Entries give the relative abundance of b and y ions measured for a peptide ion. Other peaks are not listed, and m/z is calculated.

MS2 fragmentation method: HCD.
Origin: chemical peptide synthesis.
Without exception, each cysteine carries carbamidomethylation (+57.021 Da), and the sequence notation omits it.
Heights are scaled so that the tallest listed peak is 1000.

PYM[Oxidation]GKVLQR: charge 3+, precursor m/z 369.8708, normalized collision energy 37
175.119 1000 "y(1)"
261.123 90 "b(2)"
303.178 230 "y(2)"
350.727 50 "y(6)++"
408.159 50 "b(3)"
416.262 520 "y(3)"
424.245 80 "y(7)++"
515.330 410 "y(4)"
643.425 90 "y(5)"
700.446 380 "y(6)"

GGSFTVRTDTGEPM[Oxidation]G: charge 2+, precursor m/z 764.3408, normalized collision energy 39
202.082 40 "b(3)"
223.075 420 "y(2)"
320.127 1000 "y(3)"
349.151 20 "b(4)"
450.198 40 "b(5)"
549.267 10 "b(6)"
705.368 60 "b(7)"
806.416 20 "b(8)"
921.442 250 "b(9)"
1022.490 30 "b(10)"
1079.512 100 "b(11)"
1179.531 10 "y(11)"
1208.554 350 "b(12)"

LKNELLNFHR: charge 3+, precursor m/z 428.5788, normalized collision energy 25
156.593 20 "y(2)++"
175.119 150 "y(1)"
230.127 90 "y(3)++"
242.186 160 "b(2)"
243.140 20 "b(4)++"
287.148 150 "y(4)++"
299.682 70 "b(5)++"
312.178 240 "y(2)"
343.690 130 "y(5)++"
356.229 70 "b(3)"
400.232 120 "y(6)++"
413.245 20 "b(7)++"
459.246 400 "y(3)"
464.754 90 "y(7)++"
485.272 160 "b(4)"
521.775 910 "y(8)++"
573.289 1000 "y(4)"
585.823 590 "y(9)++"
598.356 370 "b(5)"
686.373 370 "y(5)"
711.440 100 "b(6)"
799.457 180 "y(6)"
825.483 50 "b(7)"
928.500 30 "y(7)"
1042.543 30 "y(8)"